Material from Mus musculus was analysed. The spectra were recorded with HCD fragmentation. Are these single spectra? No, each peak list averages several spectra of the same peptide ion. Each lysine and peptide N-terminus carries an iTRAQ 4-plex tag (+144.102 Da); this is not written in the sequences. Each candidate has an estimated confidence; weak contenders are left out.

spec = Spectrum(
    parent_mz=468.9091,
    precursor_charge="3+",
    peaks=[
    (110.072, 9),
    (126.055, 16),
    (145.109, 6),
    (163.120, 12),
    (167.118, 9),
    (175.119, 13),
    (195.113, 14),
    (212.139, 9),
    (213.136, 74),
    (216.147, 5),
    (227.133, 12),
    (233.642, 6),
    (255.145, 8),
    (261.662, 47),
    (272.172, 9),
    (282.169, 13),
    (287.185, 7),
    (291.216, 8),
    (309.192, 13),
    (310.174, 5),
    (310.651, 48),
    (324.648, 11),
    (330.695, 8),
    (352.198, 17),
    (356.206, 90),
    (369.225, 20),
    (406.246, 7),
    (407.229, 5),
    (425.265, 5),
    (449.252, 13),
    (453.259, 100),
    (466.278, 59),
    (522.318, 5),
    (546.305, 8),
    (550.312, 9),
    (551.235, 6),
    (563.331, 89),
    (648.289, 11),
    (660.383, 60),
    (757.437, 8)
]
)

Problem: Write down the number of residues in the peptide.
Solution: 11 residues.

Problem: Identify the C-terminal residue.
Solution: Lysine, K.

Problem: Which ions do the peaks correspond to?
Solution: 291.216 -> y1 | 563.331 -> y5 | 282.169 -> y5^2 | 660.383 -> y6 | 330.695 -> y6^2 | 757.437 -> y7 | 551.235 -> b3 | 648.289 -> b4 | 546.305 -> y5-NH3 | 356.206 -> b2-H3PO4 | 453.259 -> b3-H3PO4 | 550.312 -> b4-H3PO4 | 167.118 -> PP-CO internal | 195.113 -> PP internal | 145.109 -> intact tag

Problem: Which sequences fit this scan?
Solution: T[+79.9663]QPPPPSGAGK
Probability correct: 99%